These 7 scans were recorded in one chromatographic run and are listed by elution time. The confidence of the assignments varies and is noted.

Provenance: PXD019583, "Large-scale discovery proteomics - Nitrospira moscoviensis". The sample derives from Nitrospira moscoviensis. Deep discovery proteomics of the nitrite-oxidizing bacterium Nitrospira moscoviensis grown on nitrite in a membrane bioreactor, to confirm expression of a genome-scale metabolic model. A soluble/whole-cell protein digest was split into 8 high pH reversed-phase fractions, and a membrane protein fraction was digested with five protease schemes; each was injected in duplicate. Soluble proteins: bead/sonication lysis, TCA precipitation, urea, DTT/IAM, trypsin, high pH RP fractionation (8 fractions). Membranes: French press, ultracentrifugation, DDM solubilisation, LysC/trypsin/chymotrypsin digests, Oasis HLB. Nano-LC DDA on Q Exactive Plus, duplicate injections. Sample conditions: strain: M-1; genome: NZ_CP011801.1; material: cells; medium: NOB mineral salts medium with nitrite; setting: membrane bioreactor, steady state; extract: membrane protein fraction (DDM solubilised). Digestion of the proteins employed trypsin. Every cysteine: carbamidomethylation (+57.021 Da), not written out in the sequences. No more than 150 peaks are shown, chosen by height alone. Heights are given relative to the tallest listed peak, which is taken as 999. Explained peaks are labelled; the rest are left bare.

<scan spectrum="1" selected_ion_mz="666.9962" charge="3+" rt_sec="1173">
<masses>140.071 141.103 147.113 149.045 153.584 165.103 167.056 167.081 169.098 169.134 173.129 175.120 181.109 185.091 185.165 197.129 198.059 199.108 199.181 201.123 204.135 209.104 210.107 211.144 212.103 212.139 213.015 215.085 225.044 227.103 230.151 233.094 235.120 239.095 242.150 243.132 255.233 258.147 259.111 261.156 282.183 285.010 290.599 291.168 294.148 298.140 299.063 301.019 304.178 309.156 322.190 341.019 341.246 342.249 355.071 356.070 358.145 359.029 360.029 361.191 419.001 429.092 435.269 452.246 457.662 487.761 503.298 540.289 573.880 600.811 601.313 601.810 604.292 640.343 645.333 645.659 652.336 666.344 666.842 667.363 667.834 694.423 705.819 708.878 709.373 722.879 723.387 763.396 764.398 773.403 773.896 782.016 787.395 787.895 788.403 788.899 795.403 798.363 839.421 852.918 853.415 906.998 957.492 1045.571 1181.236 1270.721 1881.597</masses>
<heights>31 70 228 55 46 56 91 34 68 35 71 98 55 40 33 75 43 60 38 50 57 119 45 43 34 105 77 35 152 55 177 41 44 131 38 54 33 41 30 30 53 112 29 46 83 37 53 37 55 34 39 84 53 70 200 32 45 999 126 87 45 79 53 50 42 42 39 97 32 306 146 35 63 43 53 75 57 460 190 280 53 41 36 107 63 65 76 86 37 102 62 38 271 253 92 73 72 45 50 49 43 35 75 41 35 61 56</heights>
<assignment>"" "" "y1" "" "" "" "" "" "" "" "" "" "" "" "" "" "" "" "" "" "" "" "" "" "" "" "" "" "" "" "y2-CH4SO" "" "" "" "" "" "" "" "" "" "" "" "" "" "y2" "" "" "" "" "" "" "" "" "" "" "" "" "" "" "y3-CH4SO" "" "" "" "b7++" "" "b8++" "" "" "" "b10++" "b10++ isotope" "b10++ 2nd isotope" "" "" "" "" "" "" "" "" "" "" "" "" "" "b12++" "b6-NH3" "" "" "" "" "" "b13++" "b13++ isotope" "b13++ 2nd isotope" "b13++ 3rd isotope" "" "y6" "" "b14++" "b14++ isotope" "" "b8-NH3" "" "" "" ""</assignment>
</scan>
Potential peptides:
1. RLREQGYAPEMIEMM(+15.99)K with an M+1 precursor 0.90
Molecular formula: C84H140N24O26S3
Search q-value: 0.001
Neutral mass: 1997.967 Da (M+1 peak)
Residues the ladder does not order: R1-Y7, P9-E10, M11-I12

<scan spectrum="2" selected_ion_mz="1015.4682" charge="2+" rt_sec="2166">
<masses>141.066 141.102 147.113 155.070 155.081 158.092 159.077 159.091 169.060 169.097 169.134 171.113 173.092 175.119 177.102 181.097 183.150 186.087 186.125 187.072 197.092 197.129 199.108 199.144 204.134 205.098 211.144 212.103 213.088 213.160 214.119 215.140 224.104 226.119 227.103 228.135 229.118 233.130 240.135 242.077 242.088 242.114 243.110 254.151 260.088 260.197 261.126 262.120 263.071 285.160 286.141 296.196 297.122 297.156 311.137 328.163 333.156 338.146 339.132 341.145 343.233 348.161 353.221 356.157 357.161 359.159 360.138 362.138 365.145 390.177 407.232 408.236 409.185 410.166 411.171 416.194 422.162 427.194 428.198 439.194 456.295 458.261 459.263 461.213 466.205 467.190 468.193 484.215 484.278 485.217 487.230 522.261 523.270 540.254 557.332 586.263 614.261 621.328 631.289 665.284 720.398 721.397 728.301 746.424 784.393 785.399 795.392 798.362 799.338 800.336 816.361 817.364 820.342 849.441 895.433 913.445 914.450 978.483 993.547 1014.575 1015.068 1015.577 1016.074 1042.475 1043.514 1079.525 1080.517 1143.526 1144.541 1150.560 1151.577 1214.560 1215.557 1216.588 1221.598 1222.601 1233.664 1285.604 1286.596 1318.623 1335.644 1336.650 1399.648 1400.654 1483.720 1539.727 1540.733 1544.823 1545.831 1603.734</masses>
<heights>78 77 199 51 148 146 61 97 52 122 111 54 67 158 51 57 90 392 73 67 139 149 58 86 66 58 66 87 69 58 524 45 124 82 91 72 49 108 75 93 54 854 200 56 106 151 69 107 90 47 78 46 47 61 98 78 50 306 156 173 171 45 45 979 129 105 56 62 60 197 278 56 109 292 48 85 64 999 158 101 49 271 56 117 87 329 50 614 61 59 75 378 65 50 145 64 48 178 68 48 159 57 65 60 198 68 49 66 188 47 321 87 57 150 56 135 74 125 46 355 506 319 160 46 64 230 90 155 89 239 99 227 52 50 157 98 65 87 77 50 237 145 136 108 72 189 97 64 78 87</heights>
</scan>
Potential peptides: none found
Neutral mass: 2028.922 Da

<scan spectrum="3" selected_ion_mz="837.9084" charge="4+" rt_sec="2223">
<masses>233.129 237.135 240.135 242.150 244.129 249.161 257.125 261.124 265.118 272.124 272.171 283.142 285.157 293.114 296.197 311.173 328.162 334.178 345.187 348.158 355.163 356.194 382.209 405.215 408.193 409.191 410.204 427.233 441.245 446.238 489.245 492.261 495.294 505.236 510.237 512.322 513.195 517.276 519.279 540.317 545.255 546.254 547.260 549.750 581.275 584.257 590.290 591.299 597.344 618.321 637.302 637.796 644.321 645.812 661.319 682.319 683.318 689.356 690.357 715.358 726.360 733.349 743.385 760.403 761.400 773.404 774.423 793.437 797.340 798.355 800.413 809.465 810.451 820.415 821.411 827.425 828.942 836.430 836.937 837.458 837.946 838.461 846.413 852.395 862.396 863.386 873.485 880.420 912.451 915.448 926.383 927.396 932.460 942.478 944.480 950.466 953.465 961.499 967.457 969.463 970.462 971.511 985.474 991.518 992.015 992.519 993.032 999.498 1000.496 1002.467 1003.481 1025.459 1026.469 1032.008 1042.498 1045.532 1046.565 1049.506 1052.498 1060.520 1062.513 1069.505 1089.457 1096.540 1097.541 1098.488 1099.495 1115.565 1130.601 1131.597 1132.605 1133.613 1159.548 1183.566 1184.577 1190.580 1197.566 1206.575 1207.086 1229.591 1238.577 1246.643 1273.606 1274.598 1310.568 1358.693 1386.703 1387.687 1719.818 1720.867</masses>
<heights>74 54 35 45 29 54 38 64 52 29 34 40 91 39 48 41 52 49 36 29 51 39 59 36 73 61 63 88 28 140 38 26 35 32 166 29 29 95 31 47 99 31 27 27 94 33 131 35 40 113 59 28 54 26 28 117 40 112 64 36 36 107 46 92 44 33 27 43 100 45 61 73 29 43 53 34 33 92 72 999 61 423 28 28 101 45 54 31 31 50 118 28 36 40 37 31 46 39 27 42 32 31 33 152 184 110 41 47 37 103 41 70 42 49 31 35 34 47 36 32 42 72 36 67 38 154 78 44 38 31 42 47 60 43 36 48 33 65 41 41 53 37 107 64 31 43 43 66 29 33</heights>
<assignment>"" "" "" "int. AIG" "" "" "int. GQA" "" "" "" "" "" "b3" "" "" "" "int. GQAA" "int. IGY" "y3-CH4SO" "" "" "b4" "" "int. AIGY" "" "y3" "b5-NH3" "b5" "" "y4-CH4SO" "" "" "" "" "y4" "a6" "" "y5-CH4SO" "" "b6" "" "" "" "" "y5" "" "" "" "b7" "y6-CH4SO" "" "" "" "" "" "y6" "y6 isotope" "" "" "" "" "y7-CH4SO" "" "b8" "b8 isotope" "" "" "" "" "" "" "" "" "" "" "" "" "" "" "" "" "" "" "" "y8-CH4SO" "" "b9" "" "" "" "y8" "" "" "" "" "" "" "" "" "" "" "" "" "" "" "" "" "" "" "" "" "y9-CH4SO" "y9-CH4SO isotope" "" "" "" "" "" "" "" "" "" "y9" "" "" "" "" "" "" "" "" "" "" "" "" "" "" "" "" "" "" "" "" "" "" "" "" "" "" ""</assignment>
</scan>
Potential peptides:
1. VGQAAIGYIPTDQEWRFVNIYEDTATSM(+15.99)R with an M+1 precursor 0.55
2. VGQAAIGYIPTDQEWRFVN(+0.98)IYEDTATSM(+15.99)R 0.40
Neutral mass: 3347.604 Da (M+1 peak)

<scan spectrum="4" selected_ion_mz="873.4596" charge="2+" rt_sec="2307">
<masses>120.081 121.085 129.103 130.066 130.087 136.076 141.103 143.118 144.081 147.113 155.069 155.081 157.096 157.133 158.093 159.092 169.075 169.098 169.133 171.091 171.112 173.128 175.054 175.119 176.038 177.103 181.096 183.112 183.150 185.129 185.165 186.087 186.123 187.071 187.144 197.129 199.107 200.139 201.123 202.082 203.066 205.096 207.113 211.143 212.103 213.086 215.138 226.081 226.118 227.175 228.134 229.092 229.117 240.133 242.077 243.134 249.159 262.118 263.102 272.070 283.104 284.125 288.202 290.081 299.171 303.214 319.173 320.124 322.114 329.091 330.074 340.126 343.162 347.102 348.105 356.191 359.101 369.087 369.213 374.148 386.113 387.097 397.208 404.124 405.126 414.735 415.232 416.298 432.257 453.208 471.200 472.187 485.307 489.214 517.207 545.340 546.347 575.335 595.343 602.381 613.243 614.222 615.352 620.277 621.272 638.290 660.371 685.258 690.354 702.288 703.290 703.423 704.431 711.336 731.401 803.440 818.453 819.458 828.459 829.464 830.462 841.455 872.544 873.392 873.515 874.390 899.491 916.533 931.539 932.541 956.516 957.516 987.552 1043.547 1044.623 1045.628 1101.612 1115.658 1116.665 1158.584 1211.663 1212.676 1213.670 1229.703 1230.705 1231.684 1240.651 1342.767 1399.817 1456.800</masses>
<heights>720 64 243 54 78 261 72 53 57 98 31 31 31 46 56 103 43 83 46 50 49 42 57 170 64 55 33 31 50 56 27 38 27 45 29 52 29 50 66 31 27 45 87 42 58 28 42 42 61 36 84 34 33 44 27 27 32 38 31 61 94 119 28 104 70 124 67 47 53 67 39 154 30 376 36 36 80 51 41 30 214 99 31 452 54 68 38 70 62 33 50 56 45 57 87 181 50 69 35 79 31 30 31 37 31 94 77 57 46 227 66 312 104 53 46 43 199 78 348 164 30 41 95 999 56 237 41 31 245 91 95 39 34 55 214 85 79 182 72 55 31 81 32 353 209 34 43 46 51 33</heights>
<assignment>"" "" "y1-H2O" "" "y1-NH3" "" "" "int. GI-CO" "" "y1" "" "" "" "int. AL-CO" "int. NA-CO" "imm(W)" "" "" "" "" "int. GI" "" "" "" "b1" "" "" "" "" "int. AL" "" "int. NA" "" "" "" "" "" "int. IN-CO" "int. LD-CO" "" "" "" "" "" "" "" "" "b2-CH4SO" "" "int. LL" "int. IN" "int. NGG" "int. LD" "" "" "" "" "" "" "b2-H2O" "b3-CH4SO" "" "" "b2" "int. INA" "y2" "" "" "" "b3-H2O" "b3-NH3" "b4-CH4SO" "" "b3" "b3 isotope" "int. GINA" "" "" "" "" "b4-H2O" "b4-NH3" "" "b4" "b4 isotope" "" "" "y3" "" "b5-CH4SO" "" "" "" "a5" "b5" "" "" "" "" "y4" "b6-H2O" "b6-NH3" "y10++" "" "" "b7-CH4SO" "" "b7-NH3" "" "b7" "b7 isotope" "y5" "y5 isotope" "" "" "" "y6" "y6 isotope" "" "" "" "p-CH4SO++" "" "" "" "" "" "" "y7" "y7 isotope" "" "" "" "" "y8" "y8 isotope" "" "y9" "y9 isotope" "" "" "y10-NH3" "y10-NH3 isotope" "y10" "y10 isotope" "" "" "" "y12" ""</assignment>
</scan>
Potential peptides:
1. (+27.99)-M(+15.99)NGGINALLDTWIRK 0.90
Molecular formula: C76H124N22O23S
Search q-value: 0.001
Neutral mass: 1744.905 Da
Residues the ladder does not order: none

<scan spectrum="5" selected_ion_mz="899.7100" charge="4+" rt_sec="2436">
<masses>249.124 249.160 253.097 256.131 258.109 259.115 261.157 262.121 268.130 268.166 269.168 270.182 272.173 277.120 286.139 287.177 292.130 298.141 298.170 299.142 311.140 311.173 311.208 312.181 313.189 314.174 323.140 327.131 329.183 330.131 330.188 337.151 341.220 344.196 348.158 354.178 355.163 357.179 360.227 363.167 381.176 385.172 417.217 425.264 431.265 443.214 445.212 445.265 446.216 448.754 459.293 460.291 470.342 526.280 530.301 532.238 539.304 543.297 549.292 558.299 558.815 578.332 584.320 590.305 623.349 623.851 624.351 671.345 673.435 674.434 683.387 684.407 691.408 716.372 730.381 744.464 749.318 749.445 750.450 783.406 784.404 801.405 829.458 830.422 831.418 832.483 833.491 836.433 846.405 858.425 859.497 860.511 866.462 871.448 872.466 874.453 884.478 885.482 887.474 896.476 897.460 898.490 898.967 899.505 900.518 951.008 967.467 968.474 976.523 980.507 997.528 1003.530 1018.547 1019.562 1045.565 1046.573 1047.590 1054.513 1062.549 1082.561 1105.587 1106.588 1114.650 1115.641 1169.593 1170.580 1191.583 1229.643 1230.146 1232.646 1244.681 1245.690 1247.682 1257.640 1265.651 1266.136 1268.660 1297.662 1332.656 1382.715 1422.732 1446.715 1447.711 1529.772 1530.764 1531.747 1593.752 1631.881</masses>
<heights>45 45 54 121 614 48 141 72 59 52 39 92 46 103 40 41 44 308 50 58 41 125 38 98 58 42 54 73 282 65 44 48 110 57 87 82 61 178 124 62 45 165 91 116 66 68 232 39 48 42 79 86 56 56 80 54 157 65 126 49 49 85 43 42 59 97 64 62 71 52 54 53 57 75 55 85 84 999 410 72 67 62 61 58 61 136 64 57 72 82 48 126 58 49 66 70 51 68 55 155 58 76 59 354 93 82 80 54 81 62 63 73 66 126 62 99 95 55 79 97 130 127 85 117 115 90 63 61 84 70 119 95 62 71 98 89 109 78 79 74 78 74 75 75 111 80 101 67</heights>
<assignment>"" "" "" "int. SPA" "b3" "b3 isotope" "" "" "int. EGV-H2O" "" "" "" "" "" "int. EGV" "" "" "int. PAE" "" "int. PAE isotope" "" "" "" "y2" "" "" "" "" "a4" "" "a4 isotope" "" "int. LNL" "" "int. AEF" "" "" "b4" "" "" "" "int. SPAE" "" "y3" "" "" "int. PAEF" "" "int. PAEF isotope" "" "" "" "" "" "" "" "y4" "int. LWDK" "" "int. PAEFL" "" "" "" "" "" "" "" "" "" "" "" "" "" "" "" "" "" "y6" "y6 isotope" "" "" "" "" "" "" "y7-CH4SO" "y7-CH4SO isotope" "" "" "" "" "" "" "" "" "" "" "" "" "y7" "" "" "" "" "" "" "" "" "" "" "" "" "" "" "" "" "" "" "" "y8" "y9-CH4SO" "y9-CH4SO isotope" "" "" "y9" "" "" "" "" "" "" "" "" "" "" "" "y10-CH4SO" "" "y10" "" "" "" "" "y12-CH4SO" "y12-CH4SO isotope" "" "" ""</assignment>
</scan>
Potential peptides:
1. AEGVSPAEFLATATLWDKIFNYSWM(+15.99)PLNLHR with an M+2 precursor 0.90
Molecular formula: C167H245N41O46S
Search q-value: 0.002
Neutral mass: 3594.811 Da (M+2 peak)
Residues the ladder does not order: A1-G3, S5-N21, P26-L27, H30-R31

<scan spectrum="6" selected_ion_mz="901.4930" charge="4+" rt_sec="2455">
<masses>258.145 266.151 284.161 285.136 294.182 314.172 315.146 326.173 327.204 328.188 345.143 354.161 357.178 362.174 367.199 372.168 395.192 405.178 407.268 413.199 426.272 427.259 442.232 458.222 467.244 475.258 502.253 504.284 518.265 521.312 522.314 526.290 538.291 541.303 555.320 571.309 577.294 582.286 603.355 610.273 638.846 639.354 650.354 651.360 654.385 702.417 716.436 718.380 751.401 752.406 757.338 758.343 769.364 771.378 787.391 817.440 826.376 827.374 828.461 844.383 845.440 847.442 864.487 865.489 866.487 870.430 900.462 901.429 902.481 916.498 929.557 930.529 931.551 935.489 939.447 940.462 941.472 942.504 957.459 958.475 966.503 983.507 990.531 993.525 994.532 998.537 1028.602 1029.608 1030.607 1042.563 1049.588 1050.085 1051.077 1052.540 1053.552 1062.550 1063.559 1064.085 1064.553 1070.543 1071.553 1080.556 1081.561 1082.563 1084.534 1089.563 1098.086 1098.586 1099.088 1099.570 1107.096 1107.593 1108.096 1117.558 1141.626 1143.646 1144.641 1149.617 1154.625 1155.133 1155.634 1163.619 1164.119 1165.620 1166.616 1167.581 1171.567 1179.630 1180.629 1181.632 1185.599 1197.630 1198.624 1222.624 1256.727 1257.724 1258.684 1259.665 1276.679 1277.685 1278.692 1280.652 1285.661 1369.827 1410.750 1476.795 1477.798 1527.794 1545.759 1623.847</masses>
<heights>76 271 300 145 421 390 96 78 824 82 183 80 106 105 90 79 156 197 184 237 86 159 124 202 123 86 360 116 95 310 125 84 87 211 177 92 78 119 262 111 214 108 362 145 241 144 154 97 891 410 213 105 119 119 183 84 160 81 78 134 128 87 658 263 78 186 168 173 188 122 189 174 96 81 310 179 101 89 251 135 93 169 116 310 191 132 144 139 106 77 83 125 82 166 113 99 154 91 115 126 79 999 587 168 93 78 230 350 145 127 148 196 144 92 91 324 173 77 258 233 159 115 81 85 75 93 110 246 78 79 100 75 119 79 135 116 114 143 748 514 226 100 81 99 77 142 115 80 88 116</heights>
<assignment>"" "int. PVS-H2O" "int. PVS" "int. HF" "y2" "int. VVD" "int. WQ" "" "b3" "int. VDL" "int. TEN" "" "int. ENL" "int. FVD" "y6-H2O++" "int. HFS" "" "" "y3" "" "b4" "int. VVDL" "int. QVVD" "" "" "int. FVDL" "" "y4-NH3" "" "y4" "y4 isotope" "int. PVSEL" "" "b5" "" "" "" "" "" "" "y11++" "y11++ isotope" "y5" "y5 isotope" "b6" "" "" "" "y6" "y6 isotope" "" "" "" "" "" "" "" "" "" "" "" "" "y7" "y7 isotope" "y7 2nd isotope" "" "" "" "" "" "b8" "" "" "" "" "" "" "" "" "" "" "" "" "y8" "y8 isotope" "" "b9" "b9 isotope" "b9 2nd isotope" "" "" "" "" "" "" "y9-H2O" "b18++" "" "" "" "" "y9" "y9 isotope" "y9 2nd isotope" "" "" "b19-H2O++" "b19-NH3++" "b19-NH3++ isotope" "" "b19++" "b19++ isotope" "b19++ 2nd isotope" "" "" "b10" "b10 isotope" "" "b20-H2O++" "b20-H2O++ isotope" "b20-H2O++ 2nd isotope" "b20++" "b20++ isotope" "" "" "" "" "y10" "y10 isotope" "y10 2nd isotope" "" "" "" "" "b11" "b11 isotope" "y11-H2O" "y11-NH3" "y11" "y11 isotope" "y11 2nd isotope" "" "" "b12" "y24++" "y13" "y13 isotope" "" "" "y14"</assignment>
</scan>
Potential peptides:
1. VQVVDLKFVDLIGTWQHFSIPVSELTENLFK with an M+1 precursor 0.95
Molecular formula: C170H261N39O47
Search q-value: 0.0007
Neutral mass: 3601.943 Da (M+1 peak)
Residues the ladder does not order: V1-V3, G13-H17, F30-K31

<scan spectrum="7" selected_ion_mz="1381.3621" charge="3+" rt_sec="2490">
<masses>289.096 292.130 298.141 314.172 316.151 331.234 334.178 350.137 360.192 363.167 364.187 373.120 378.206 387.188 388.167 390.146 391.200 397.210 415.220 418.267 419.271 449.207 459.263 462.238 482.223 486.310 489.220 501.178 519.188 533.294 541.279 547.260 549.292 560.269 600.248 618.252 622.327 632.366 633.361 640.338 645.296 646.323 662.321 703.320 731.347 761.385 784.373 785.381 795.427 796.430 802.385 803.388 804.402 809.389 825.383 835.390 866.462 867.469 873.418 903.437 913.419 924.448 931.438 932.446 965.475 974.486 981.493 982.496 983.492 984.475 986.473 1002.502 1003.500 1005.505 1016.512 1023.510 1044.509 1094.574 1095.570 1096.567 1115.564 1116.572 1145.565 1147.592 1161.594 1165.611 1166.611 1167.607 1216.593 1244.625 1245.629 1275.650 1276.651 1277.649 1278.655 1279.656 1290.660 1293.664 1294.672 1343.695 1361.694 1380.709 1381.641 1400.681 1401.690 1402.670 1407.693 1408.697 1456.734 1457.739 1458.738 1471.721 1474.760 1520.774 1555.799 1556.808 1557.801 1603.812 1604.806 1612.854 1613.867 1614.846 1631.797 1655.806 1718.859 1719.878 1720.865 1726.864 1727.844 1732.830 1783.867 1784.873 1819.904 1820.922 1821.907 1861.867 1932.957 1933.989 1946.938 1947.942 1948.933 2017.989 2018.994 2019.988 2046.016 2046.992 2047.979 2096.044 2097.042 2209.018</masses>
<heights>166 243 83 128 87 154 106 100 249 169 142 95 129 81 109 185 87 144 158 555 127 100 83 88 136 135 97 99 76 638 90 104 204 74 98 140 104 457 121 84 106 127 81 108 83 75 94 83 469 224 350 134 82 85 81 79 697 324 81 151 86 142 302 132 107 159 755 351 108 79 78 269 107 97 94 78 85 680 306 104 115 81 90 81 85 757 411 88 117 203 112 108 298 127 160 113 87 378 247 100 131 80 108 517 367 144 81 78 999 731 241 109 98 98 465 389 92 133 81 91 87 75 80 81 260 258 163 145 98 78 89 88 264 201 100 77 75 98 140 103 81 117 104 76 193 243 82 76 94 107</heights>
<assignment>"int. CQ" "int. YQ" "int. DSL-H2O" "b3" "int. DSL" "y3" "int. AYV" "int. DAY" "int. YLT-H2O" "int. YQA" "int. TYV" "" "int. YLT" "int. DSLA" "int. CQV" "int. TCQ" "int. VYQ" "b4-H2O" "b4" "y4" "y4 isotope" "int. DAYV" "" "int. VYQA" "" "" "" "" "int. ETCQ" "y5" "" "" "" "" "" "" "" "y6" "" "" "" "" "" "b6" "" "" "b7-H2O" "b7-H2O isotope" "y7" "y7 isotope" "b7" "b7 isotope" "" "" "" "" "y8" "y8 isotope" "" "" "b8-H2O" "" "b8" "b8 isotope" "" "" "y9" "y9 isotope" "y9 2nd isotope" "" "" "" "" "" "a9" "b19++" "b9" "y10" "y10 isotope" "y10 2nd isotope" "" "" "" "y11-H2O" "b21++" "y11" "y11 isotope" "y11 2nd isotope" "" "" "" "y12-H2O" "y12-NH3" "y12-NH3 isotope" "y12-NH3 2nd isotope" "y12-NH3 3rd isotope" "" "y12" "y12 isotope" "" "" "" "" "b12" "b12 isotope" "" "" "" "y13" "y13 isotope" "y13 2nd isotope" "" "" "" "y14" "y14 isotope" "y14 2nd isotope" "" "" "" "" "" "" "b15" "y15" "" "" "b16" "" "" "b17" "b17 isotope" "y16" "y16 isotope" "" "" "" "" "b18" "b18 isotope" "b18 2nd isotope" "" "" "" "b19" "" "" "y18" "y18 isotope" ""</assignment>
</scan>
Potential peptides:
1. AIETCQVELAERPSAAGYVYLTYVYQALDAYVDSLAK with an M+1 precursor 0.99
Molecular formula: C187H286N44O60S
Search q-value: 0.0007
Neutral mass: 4141.064 Da (M+1 peak)
Residues the ladder does not order: A1-E3, C5-Q6, A10-R12, P13-A15, Y20-L21, L35-K37